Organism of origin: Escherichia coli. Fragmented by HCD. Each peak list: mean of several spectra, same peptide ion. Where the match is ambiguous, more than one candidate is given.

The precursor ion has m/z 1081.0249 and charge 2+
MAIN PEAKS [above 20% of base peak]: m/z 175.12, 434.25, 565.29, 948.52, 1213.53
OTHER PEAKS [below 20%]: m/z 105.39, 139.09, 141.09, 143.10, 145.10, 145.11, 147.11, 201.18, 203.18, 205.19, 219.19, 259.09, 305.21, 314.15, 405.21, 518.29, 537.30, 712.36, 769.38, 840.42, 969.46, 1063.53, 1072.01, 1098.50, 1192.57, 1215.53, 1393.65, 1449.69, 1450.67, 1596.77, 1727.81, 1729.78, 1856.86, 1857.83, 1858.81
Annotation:
175.12,y1
405.21,y3
518.29,y4
948.52,y8
1063.53,y9
1192.57,y10
1449.69,y13
1596.77,y14
1727.81,y15
434.25,b1
565.29,b2
712.36,b3
769.38,b4
840.42,b5
969.46,b6
1098.50,b7
1213.53,b8
1857.83,b14
537.30,a2
1072.01,p-H2O++
259.09,internal EE
305.21,whole tag
1858.81,b14 M+1
Peptide: [+304.2054]-EMFGAEEDPFSVLTER (99%)
Mods: an iTRAQ 8-plex tag on the N-terminus | Formula: C88[13C]7H145N22[15N]O32S | Matched intensity: 76% | Backbone bonds with an ion: 12 of 15 | Protein's organism: Escherichia coli